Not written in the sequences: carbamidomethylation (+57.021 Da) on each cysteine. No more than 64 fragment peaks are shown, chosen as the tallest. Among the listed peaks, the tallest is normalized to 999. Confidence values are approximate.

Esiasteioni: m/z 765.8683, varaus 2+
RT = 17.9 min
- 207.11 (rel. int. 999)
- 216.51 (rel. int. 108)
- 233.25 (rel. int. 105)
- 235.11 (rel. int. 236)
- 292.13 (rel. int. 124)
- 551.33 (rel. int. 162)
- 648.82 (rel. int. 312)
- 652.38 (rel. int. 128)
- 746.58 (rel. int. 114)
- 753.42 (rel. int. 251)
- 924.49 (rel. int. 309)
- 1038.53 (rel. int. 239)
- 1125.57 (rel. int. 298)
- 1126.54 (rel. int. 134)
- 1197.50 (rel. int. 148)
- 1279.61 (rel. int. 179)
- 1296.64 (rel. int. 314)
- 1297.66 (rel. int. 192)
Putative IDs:
* SFGNSNGNTTFTRK - firm, 99%
Modifications: none | Precursor mass error: -0.1 ppm | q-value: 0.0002 | Measured neutral mass: 1529.722 Da
Labelled peaks:
- y(4)+, 551.33
- y(5)+, 652.38
- y(6)+, 753.42
- y(8)+, 924.49
- y(9)+, 1038.53
- y(10)+, 1125.57
- y(12)+, 1296.64
- y(12)++, 648.82
- b(2)+, 235.11
- b(3)+, 292.13
- y(12)-NH3+, 1279.61
- a(2)+, 207.11

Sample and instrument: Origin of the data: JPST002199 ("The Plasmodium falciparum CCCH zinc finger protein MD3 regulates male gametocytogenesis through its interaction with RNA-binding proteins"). Recorded for this sample: organism: Plasmodium falciparum. The peptides come from proteins digested with trypsin. MS/MS fragmentation: HCD.